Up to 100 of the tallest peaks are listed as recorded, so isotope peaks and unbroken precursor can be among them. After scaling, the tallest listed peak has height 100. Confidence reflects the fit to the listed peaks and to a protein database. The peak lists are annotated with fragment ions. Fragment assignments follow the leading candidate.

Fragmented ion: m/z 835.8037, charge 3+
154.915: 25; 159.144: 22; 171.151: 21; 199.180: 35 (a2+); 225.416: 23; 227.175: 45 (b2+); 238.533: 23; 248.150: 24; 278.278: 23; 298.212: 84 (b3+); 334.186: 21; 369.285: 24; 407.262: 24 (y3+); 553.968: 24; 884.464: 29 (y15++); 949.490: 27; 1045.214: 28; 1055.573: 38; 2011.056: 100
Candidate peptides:
#1 LLAVVLEPTRELAAQTYTEFLK: 60%
Precursor neutral mass: 2504.389 Da

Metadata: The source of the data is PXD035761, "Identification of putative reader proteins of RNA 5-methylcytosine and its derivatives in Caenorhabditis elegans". Species: Caenorhabditis elegans. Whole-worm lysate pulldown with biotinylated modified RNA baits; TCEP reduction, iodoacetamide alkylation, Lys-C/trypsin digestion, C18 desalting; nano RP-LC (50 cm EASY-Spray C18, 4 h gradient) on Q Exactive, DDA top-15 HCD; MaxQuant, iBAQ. Sample conditions: material: whole worm lysate, RNA bait pulldown; time: gravid adult; medium: NGM plates with E. coli HB101. Digestion was done with trypsin. Acquisition instrument: Q Exactive. Multiply charged fragments may be listed at their singly charged m/z, since the data were charge-deconvoluted.